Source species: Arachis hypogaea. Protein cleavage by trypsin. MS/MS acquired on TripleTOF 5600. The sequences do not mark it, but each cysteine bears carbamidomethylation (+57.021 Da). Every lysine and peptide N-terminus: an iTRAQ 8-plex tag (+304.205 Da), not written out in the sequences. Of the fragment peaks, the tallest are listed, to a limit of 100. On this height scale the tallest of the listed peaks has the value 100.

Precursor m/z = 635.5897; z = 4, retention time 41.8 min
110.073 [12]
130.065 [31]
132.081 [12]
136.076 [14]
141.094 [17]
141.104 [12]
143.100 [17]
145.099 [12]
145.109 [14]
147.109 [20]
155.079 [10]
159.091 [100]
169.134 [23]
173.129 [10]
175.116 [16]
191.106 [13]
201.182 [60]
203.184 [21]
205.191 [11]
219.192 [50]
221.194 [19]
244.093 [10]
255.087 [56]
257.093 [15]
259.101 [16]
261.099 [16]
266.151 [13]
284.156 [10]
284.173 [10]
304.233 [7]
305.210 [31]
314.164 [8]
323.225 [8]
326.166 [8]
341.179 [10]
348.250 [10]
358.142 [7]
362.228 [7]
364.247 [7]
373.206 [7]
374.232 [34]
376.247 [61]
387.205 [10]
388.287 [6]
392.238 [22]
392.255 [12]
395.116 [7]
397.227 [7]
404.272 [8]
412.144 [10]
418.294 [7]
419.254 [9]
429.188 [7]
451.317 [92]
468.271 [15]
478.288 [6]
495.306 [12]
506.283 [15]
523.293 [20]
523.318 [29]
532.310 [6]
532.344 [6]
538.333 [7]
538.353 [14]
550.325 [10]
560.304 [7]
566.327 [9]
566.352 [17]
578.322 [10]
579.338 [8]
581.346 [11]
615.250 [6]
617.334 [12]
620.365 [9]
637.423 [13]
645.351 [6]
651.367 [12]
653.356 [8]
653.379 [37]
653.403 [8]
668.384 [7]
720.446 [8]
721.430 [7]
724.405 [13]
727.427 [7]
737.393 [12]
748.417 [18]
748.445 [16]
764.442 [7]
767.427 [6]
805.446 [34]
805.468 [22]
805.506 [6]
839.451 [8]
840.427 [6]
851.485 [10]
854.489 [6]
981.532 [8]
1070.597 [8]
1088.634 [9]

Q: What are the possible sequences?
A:
#1 SWGLGPVSLWANQDASDK (almost certain, 99%)

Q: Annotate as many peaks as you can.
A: y1+ 451.317 | y2+ 566.352 | y3+ 653.379 | y4+ 724.405 | y5+ 839.451 | y16++ 981.532 | b1+ 392.238 | b2+ 578.322 | b4+ 748.417 | b5+ 805.446 | b2-H2O+ 560.304 | b3-H2O+ 617.334 | b8-H2O+ 1070.597 | a1+ 364.247 | a2+ 550.325 | internal GPVS 341.179 | imm W 159.091 | intact tag 305.210

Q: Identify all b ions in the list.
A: b1, b2, b4 and b5.